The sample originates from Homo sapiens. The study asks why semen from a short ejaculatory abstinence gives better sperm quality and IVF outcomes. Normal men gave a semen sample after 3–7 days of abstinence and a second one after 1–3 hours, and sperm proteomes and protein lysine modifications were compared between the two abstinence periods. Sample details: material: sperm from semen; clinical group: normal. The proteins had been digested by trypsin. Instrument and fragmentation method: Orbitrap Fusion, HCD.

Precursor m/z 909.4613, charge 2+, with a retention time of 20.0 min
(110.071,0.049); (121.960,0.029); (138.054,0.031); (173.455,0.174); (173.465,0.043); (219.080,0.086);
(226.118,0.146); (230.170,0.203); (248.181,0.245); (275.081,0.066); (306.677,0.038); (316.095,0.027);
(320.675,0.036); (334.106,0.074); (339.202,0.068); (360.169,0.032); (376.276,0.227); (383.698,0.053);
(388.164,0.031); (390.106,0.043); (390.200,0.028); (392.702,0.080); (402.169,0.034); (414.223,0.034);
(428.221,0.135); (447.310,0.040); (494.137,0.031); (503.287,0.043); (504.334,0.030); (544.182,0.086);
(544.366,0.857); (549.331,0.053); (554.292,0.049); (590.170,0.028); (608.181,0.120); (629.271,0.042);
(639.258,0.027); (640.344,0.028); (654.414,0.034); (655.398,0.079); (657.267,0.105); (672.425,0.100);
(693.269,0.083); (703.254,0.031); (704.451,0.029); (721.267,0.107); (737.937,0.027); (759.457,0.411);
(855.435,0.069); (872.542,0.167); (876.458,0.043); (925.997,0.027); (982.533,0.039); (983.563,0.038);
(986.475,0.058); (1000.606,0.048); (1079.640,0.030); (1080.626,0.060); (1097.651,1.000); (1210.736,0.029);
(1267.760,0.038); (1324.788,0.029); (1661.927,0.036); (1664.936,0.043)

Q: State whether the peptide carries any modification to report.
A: The answer is yes: oxidation on M1, carbamidomethylation on C4 and a TMT 6/10/11-plex tag on K15.

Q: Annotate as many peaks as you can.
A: {"y1 +K[TMT6plex]": 376.28, "y2 +A": 447.31, "y3 +P": 544.37, "y4 +Q": 672.43, "y5 +S": 759.46, "y6 +I": 872.54, "y7 +Q": 1000.61, "y8 +P": 1097.65, "y8 2+": 549.33, "y9 +L": 1210.74, "y10 +G": 1267.76, "y11 +G": 1324.79, "b2 +M[Oxidation]A": 219.08, "b3 +D": 334.11, "b4 +C[Carbamidomethyl]": 494.14, "b6 +GG": 608.18, "b7 +L": 721.27, "y4-H2O": 654.41, "y4-NH3": 655.40, "y8-H2O": 1079.64, "y8-NH3": 1080.63, "b3-H2O": 316.10, "b6-CH4SO": 544.18, "b6-H2O": 590.17, "b7-CH4SO": 657.27, "b7-H2O": 703.25, "a7": 693.27, "internal PQ": 226.12, "internal C[Carbamidomethyl]GG": 275.08, "internal LPQ": 339.20, "internal C[Carbamidomethyl]GGL": 388.16, "internal DC[Carbamidomethyl]GG": 390.11, "internal PQISQ": 554.29, "tag ion": 230.17}

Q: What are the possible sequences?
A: M[Oxidation]ADC[Carbamidomethyl]GGLPQISQPAK[TMT6plex] (confidence 0.99)

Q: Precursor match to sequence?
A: Using the theoretical m/z of 909.4580, one obtains an error of +3.6 ppm.

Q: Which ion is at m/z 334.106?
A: The peak at m/z 334.106 is b3: the first 3 residues (MAD), charge 1+.

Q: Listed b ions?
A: b2, b3, b4, b6 and b7.